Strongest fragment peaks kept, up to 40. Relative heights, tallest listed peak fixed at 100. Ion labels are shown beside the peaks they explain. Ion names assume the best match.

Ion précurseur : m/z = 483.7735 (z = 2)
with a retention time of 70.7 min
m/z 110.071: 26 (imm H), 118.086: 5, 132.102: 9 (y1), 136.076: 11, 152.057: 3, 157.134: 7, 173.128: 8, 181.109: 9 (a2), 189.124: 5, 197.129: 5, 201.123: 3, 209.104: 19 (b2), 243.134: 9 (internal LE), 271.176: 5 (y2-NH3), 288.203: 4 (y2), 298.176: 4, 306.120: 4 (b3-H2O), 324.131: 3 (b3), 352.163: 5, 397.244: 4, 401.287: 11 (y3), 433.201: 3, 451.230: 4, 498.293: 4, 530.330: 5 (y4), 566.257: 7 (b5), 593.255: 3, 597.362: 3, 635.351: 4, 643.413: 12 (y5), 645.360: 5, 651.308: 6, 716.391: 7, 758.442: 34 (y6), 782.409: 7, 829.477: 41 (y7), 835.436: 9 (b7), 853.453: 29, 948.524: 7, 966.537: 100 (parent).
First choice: HADLEIRL
Confidence in the match: confident, 99%
Calculated mass: 965.5294 Da
Mass error: +3.1 ppm
Share of listed intensity explained: 69%
Bond coverage: 7 of 7
Protein match: Major vault protein (MVP, Q14764)
Protein positions: 85-92
Species: Homo sapiens
Precursor neutral mass: 965.532 Da
Residues the ladder does not order: none

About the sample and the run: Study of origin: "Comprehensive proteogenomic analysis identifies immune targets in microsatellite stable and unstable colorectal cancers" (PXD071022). Species sampled: Homo sapiens. Conditions of this sample: material: primary tumor tissue (rectum); clinical group: rectum adenocarcinoma; extract: HLA class I peptides (W6/32 immunoprecipitation). Take into account that no protease digestion was applied to these peptides. Instrument of acquisition: Orbitrap Ascend.